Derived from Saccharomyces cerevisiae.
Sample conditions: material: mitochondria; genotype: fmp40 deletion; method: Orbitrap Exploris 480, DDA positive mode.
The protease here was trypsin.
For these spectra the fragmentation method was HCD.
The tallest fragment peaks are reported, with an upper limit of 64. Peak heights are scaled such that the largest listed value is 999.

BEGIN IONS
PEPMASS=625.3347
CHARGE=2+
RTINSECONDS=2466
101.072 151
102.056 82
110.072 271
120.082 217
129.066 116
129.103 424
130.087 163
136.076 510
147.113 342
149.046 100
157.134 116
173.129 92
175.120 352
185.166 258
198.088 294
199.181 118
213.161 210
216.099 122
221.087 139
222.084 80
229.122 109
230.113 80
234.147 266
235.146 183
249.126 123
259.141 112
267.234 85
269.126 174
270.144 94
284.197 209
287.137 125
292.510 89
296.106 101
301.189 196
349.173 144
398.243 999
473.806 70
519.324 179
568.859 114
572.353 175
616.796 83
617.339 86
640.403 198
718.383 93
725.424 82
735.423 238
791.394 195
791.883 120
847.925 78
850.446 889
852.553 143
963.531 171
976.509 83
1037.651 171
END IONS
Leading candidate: AGSAIN(+0.98)YIGNIR, probability 0.99
Modifications: deamidation on N6; Chemical formula: C54H88N16O18; Source protein: Homocitrate dehydratase, mitochondrial (ACO2, P39533); Protein positions: 775-786; Species: Saccharomyces cerevisiae; Order not shown by the fragments: A1-G2, G9-I11
Matched peaks: 101.07 [a_2] | 129.07 [b_2] | 136.08 [imm Y] | 175.12 [y_1] | 198.09 [b_3-H2O] | 216.10 [b_3] | 259.14 [a_4] | 269.13 [b_4-H2O] | 287.14 [b_4] | 398.24 [int(IGNI)] | 572.35 [y_5] | 735.42 [y_6] | 791.39 [b_8] | 850.45 [y_7] | 963.53 [y_8]